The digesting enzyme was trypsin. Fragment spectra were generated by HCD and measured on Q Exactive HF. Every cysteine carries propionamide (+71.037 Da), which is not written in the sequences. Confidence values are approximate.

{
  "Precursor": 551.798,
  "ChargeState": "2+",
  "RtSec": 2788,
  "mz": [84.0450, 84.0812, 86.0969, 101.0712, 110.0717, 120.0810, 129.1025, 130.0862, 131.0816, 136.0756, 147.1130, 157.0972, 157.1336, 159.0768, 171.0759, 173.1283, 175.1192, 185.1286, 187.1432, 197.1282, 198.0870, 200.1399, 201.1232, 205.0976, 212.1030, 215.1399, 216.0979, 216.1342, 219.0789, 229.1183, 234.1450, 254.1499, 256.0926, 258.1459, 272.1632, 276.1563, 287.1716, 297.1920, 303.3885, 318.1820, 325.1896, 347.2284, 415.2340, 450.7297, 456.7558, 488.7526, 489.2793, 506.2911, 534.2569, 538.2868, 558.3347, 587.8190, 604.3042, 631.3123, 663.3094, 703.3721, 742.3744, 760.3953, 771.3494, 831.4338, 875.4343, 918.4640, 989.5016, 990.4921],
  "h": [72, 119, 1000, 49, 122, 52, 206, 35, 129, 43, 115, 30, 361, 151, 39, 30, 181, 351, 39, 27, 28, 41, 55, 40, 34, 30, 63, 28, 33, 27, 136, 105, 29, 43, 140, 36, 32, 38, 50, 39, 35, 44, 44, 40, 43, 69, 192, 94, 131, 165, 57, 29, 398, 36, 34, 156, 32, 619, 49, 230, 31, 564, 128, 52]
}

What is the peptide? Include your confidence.
#1 LASAGVDTNVR: very high, 99%

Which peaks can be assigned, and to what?
y1 175.1192, y4 489.2793, y5 604.3042, y6 703.3721, y7 760.3953, y8 831.4338, y9 918.4640, y10 989.5016, b2 185.1286, b3 272.1632, y9-H2O 2+ 450.7297, b3-H2O 254.1499, b4-H2O 325.1896, a2 157.1336, internal GV-CO 129.1025, internal AS-CO 131.0816, internal GV 157.0972, internal AS 159.0768, internal TN-H2O 198.0870, internal TN 216.0979, L/I immonium 86.0969